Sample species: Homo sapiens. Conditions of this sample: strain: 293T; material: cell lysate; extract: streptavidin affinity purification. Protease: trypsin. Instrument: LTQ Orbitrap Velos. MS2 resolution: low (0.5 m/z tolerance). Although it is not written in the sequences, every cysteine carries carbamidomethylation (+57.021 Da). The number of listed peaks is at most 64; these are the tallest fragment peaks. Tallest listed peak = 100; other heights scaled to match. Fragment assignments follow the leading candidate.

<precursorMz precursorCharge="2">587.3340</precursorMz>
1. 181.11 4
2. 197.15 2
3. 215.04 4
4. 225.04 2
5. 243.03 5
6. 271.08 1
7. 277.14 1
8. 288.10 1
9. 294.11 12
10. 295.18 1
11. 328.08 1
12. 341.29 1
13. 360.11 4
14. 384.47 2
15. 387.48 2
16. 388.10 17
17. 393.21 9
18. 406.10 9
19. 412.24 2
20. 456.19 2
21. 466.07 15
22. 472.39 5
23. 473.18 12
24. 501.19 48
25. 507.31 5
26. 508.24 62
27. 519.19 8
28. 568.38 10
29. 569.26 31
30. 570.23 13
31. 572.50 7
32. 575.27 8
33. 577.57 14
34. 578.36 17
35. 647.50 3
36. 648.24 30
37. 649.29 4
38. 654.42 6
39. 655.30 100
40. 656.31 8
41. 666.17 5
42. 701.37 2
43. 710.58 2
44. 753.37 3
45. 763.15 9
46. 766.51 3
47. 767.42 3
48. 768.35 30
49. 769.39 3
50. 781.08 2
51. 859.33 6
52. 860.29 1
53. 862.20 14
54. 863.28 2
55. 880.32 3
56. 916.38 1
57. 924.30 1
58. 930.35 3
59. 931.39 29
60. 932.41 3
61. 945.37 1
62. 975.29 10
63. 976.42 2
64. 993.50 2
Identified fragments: 181.11 [y1 +R(+6)] | 294.11 [y2 +L] | 393.21 [y3 +V] | 508.24 [y4 +D] | 655.30 [y5 +F] | 768.35 [y6 +L] | 931.39 [y7 +Y] | 466.07 [y7^2] | 243.03 [b2 +EL] | 406.10 [b3 +Y] | 519.19 [b4 +L] | 666.17 [b5 +F] | 880.32 [b7 +DV] | 993.50 [b8 +L] | 225.04 [b2-H2O] | 388.10 [b3-H2O] | 501.19 [b4-H2O] | 648.24 [b5-H2O] | 215.04 [a2] | 753.37 [a6] | 578.36 [parent-H2O^2] | 656.31 [y5 isotope] | 769.39 [y6 isotope] | 932.41 [y7 isotope]
Interpretation: ELYLFDVLR(+6) [very strong, 99%]
Mods: a heavy SILAC label on R9
Formula: C50[13C]6H86N12O15
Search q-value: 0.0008
Protein match: Asparagine synthetase [glutamine-hydrolyzing] (ASNS, P08243)
Residues whose order the peaks leave open: E1-L2